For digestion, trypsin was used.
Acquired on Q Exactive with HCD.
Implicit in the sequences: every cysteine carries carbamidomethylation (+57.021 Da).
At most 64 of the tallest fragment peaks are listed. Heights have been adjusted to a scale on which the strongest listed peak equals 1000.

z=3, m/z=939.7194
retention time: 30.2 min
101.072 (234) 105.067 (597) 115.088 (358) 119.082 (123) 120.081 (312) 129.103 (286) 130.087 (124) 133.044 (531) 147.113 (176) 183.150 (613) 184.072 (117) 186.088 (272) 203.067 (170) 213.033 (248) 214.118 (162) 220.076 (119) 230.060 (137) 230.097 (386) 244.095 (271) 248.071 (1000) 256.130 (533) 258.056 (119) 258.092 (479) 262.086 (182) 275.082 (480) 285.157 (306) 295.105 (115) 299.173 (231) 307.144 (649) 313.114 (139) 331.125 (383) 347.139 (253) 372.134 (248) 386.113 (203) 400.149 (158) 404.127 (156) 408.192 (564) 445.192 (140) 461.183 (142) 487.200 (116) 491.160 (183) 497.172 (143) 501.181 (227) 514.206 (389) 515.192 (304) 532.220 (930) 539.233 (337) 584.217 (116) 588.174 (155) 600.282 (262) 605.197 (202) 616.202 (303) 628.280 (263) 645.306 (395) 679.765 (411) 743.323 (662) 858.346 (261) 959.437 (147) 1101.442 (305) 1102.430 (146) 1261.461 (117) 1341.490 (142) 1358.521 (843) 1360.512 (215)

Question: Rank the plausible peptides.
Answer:
1. SCVNAISDQCNPLPCNEDGFMTCK (99%)

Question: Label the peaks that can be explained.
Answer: 101.07 -> imm. Q, 120.08 -> imm. F, 129.10 -> y1-H2O, 130.09 -> y1-NH3, 133.04 -> imm. C(cam), 147.11 -> y1, 186.09 -> NA internal, 203.07 -> SD internal, 214.12 -> VN internal, 220.08 -> a2, 230.06 -> b2-H2O, 230.10 -> PC-CO internal, 244.10 -> DQ internal, 248.07 -> b2, 258.09 -> PC internal, 262.09 -> TC internal, 275.08 -> CN internal, 285.16 -> VNA internal, 299.17 -> NAI internal, 307.14 -> y2, 313.11 -> SDQ-H2O internal, 331.13 -> SDQ internal, 347.14 -> b3, 372.13 -> CNP internal, 404.13 -> DQC internal, 408.19 -> y3, 461.18 -> b4, 491.16 -> SDQC internal, 501.18 -> PCNE internal, 514.21 -> b5-H2O, 515.19 -> b5-NH3, 532.22 -> b5, 539.23 -> y4, 616.20 -> PCNED internal, 628.28 -> b6-NH3, 645.31 -> b6, 679.77 -> y11(2+), 743.32 -> y6, 858.35 -> y7, 1101.44 -> y9, 1261.46 -> y10, 1341.49 -> y11-NH3, 1358.52 -> y11

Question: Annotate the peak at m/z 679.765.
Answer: At m/z 679.765: y11(2+), corresponding to the last 11 residues (PCNEDGFMTCK), charge 2+.

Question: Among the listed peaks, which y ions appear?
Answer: y1, y2, y3, y4, y6, y7, y9, y10 and y11.

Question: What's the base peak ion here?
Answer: The peak at m/z 248.071 is the ion b2, which here means the first 2 residues (SC), charge 1+.